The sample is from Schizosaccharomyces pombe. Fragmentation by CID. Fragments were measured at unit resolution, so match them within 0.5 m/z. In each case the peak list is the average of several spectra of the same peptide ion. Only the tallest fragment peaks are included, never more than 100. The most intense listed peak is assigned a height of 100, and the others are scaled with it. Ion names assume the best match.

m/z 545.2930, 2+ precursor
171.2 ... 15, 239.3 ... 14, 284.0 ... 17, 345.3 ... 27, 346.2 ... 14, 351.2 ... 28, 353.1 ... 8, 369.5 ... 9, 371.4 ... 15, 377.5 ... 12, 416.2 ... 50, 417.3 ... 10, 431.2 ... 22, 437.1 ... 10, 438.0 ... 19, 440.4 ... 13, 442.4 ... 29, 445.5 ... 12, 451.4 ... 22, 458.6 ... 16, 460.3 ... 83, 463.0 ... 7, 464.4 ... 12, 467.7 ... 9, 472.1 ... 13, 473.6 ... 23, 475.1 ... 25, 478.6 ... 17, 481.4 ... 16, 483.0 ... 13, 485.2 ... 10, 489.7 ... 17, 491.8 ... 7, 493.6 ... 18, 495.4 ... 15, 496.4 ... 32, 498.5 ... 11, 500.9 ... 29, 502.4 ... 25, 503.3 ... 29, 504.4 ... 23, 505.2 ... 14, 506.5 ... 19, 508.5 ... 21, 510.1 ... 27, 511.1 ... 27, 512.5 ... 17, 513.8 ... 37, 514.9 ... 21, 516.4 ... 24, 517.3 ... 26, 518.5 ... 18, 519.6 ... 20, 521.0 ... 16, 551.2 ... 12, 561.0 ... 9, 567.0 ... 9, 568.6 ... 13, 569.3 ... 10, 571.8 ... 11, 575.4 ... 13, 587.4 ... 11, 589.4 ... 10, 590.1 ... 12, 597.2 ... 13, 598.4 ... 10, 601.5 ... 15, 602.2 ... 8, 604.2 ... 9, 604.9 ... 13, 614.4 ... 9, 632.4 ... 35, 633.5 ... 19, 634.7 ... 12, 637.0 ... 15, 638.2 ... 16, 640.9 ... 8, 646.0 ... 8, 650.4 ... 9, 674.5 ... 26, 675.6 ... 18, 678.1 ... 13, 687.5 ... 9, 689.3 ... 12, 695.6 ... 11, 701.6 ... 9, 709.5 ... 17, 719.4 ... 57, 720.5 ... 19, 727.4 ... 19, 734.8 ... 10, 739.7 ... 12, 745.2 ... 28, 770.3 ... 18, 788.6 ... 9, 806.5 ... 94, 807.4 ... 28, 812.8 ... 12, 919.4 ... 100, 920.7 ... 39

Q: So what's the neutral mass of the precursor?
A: 1088.571 Da [(m/z − 1.00728) × 2].

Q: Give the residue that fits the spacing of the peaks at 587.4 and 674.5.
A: The gap comes to 87.1. The residue that fits is serine (S), residue mass 87.0.

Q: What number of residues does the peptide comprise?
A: Residues: 11.

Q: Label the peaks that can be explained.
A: b2 at 171.2; y3 at 345.3; b4-H2O at 353.1; b4 at 371.4; y4 at 416.2; y4 iso1 at 417.3; y9++ at 460.3; y5 at 503.3; b6-H2O at 569.3; b6 at 587.4; y6 at 632.4; y6 iso1 at 633.5; b7 at 674.5; y7 at 719.4; y7 iso1 at 720.5; b8-H2O at 727.4; y8 at 806.5; y8 iso1 at 807.4; y9 at 919.4

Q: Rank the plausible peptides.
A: AVLSSESAPTK, probability 99%

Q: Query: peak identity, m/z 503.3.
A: The peak at m/z 503.3 is assigned to y5, which represents the last 5 residues (SAPTK), charge 1+.

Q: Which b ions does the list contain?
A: b2, b4, b6 and b7.